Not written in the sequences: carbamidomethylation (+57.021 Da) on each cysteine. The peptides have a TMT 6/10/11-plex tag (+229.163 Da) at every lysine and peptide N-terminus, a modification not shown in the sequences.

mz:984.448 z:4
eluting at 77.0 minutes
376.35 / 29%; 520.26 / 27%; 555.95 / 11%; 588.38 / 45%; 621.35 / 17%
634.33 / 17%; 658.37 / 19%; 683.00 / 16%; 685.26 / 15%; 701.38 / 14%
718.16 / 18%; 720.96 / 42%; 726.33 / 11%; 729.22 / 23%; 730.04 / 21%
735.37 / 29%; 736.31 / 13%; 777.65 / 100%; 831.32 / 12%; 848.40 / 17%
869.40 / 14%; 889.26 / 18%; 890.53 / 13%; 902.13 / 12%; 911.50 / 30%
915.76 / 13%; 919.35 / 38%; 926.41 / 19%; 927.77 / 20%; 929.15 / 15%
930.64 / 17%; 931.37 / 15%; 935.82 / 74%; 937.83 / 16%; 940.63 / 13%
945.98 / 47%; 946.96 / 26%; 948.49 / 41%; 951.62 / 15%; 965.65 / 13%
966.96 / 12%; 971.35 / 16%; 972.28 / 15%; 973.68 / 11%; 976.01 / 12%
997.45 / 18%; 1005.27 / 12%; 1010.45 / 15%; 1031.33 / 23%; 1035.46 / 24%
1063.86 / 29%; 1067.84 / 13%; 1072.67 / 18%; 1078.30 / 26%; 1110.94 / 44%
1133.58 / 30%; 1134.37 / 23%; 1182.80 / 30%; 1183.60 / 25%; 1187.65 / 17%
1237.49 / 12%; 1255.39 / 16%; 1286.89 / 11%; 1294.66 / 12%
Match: QPSSATFSSNQSDNGLDS[Phospho]DDDQPVEGVITNGSK (more likely than not, 75%) or QPSSATFSS[Phospho]NQSDNGLDSDDDQPVEGVITNGSK (less likely, 5%)
Too few site-determining ions to place the modification firmly.
Protein match: PH domain leucine-rich repeat-containing protein phosphatase 2 (PHLPP2, Q6ZVD8) | Protein positions: 1132-1164 | Organism: Homo sapiens
Identified fragments, assuming the first: 376.35 is y1 +K; 520.26 is y3 +GS; 634.33 is y4 +N; 735.37 is y5 +T; 848.40 is y6 +I; 1133.58 is y9 +EGV; 948.49 is b7; 1035.46 is b8 +S; 926.41 is b16²⁺; 1294.66 is b22-H2O²⁺; 736.31 is y5 iso1

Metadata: The biological material was derived from Homo sapiens. The sample: strain: HEK293T; material: cells; extract: phosphopeptide enrichment (Fe-NTA); fraction: 4. The peptides come from proteins digested with trypsin. The mass spectrometer used was Orbitrap Fusion Lumos, with CID as the fragmentation method. Low-resolution MS/MS; allow 0.5 m/z on fragment masses.